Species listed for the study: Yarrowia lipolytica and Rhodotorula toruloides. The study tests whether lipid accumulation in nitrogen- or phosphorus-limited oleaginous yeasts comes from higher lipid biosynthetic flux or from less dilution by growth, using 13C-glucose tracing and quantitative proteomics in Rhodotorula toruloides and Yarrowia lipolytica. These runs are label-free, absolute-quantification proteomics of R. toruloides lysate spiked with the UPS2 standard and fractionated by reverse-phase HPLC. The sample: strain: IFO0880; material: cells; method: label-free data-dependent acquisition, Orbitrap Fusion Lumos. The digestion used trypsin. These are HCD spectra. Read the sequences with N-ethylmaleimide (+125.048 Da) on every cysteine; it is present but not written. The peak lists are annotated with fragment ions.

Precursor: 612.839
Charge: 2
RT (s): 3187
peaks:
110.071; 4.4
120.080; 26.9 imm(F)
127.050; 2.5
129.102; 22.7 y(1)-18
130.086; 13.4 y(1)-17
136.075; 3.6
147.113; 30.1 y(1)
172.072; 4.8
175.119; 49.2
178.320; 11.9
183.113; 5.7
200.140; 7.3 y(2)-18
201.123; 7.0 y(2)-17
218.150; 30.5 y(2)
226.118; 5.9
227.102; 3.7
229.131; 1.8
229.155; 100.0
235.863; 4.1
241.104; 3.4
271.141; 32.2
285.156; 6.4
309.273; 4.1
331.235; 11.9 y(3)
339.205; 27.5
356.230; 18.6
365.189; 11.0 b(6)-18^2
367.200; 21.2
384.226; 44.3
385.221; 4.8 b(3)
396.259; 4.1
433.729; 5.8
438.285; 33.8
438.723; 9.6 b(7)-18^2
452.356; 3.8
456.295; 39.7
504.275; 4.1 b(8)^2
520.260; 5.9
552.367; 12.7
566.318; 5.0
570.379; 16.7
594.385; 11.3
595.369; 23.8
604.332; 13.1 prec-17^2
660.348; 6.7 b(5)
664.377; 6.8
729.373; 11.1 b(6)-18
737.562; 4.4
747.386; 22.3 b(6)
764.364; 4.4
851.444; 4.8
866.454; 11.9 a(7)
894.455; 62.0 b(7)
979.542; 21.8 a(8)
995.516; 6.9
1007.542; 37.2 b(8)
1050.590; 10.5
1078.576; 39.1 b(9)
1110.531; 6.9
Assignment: REVFQSFLAK
Reliability: 99%
Other possibilities: none
Modified residues: none | Elemental formula: C57H89N15O15 | Explained intensity: 42% | Bonds covered: 6 of 9 | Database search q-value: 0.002 | Residues the ladder does not order: R1-V3, F4-Q5